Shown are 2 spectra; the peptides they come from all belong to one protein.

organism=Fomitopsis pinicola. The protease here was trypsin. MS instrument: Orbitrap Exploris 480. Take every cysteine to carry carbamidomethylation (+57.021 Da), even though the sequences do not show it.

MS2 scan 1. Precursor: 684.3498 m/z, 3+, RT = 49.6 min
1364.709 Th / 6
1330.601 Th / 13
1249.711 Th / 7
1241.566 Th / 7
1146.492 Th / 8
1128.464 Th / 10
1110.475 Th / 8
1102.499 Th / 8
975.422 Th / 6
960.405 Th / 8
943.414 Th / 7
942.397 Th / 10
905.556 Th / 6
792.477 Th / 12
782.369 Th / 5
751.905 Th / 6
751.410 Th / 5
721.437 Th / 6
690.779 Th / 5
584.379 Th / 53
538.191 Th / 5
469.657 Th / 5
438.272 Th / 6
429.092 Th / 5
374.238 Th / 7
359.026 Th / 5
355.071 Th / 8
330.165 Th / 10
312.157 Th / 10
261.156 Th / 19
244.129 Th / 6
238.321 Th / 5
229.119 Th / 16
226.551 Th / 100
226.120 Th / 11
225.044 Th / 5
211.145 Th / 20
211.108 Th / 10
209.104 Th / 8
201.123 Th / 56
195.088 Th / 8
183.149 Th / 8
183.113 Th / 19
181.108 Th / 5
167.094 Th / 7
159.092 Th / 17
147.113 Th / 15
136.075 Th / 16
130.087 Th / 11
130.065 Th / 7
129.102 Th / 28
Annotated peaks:
147.113,y1
261.156,y2
374.238,y3
584.379,y5
721.437,y6
792.477,y7
905.556,y8
1249.711,y11
1364.709,y12
751.410,y13^2+
229.119,b2
330.165,b3
960.405,b9
1146.492,b10
1330.601,b12
129.102,y1-H2O
130.087,y1-NH3
244.129,y2-NH3
211.108,b2-H2O
312.157,b3-H2O
942.397,b9-H2O
1128.464,b10-H2O
1241.566,b11-H2O
201.123,a2
167.094,internal-GH-CO
181.108,internal-AH-CO
183.149,internal-PL-CO
195.088,internal-GH
209.104,internal-AH
211.145,internal-PL
438.272,internal-PLIN
136.075,Y immonium
159.092,W immonium
Proposed peptides: {"EVTYGHDGTWIAHPLINK": "99%"}

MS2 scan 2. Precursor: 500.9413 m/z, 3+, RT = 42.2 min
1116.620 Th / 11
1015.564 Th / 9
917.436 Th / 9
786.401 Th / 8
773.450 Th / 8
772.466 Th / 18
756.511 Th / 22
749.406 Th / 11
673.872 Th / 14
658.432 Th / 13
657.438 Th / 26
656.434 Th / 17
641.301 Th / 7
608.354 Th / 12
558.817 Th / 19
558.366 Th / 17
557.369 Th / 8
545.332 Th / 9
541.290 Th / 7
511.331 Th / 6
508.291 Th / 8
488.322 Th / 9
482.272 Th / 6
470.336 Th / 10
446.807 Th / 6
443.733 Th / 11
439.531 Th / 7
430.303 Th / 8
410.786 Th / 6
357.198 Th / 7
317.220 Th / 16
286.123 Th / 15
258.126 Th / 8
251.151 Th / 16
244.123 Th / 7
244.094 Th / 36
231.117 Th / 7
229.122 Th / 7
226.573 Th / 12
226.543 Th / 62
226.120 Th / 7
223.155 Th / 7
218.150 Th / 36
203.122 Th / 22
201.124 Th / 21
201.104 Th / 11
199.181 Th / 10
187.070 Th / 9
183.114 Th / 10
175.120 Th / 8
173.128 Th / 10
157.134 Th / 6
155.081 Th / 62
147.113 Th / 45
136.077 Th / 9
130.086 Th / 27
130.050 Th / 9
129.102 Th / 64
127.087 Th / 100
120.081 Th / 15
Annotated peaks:
147.113,y1
218.150,y2
317.220,y3
430.303,y4
545.332,y5
772.466,y7
1015.564,y9
508.291,y9^2+
1116.620,y10
558.817,y10^2+
608.354,y11^2+
673.872,y12^2+
155.081,b2
286.123,b3
129.102,y1-H2O
130.086,y1-NH3
201.124,y2-NH3
127.087,a2
258.126,a3
203.122,internal-MV-CO
231.117,internal-MV
Proposed peptides: {"GPMVTDKNLDIVAK": "90%", "GPMVSEKNLDIVAK": "10%"}
Likely also present: GGEVVSPLIK (2+, m/z 499.80): b3 244.094, y4 470.336, y5 557.369, y6 656.434

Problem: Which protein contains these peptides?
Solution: malate synthase (FOMPIDRAFT_1021806, S8FTN2, Fomitopsis schrenkii).

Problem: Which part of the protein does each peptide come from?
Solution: EVTYGHDGTWIAHPLINK (352-369), GPMVTDKNLDIVAK (488-501).

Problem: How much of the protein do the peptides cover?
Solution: Sequence coverage is 6% (32 of 539 residues).